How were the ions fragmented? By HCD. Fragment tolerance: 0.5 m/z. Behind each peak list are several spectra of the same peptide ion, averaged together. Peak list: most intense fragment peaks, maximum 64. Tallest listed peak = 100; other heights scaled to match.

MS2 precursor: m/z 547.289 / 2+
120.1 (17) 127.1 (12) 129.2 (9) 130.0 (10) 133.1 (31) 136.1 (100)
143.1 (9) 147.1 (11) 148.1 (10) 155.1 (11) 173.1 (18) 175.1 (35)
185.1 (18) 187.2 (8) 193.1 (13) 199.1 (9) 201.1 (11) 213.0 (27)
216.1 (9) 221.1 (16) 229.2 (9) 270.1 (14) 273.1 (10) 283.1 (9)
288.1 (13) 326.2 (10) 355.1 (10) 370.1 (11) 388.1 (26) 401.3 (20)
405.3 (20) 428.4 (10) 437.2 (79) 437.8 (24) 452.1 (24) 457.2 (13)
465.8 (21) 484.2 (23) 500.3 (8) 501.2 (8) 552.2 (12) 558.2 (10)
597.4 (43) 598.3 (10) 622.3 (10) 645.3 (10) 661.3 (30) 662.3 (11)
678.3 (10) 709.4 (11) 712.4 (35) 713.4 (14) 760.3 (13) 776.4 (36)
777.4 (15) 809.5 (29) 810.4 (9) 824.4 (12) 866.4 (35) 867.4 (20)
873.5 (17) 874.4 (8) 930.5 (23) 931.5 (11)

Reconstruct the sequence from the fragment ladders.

The precursor m/z of 547.289 at charge 2+ translates to a neutral mass of 1092.563 Da.

Series: y; read from: C-terminus; start: water plus a proton (19.018):
y1 175.1: +156.1 = R
y2 288.1: +113.0 = L/I
y3 401.3: +113.2 = L/I
y5 661.3: +260.0 = possibly E + M, or F + L/I, or L/I + M(+15.99), or P + Y
y6 776.4: +115.1 = D
y7 873.5: +97.1 = P
y8 930.5: +57.0 = G
The whole peptide (MH+) lies 163.1 above the last y ion, matching Y

Putting the steps together: YGPD[260.0]LLR. This is not a full sequence. Each L may be isoleucine.

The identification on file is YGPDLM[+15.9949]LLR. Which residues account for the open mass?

260.0 = LM[+15.9949] (calculated 260.119)
Calculated mass 1092.564 Da; observed 1092.563 Da.

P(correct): 99%
Identified fragments:
y1: 175.1
a2: 193.1
b2: 221.1
y2: 288.1
y3: 401.3
y7++: 437.2
y8++: 465.8
y5: 661.3
y5 M+1: 662.3
y6: 776.4
y6 M+1: 777.4
y7: 873.5
y7 M+1: 874.4
y8: 930.5
y8 M+1: 931.5